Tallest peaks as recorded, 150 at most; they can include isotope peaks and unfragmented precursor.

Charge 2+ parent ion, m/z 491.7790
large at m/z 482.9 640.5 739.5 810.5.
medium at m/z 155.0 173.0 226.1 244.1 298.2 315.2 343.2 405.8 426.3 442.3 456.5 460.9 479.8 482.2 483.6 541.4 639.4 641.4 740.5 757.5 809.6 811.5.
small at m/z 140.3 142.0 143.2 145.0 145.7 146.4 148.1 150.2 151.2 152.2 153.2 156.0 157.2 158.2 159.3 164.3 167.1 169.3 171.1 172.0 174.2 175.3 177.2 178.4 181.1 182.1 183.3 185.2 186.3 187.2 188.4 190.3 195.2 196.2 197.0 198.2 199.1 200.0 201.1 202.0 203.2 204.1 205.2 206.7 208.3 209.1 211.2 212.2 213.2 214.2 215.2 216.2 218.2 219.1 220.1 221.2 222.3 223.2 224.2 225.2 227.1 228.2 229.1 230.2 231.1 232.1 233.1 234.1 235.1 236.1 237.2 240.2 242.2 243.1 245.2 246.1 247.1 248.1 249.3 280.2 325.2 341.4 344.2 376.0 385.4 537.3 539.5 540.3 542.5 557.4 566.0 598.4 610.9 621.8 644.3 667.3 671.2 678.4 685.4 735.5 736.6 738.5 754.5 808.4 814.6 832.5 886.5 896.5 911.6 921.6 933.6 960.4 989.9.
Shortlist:
1) ATAVVDGAFK(+4.03) [99%]
Mods: a SILAC label on K10
Chemical formula: C44H67[2H]4N11O14
Monoisotopic mass: 981.5433 Da
Bond coverage: 8 of 9
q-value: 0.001
Taxon: Homo sapiens
Precursor neutral mass: 981.543 Da
Peak identities: 298.2 -> y(2)+ | 426.3 -> y(4)+ | 541.4 -> y(5)+ | 640.5 -> y(6)+ | 739.5 -> y(7)+ | 810.5 -> y(8)+ | 405.8 -> y(8)++ | 456.5 -> y(9)++ | 173.0 -> b(2)+ | 244.1 -> b(3)+ | 343.2 -> b(4)+ | 442.3 -> b(5)+ | 557.4 -> b(6)+ | 685.4 -> b(8)+ | 832.5 -> b(9)+ | 280.2 -> y(2)-H2O+ | 226.1 -> b(3)-H2O+ | 325.2 -> b(4)-H2O+ | 145.0 -> a(2)+ | 315.2 -> a(4)+ | 482.9 -> parent-H2O++ | 542.5 -> y(5)+ isotope | 641.4 -> y(6)+ isotope | 740.5 -> y(7)+ isotope | 811.5 -> y(8)+ isotope

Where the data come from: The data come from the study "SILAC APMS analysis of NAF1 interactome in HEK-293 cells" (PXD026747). The specimen is from Homo sapiens. The sample: strain: Flp-In T-REx 293; material: cells; time: 3 h induction. The protease here was trypsin. MS instrument: LTQ Orbitrap Elite. Fragments were measured at unit resolution, so match them within 0.5 m/z.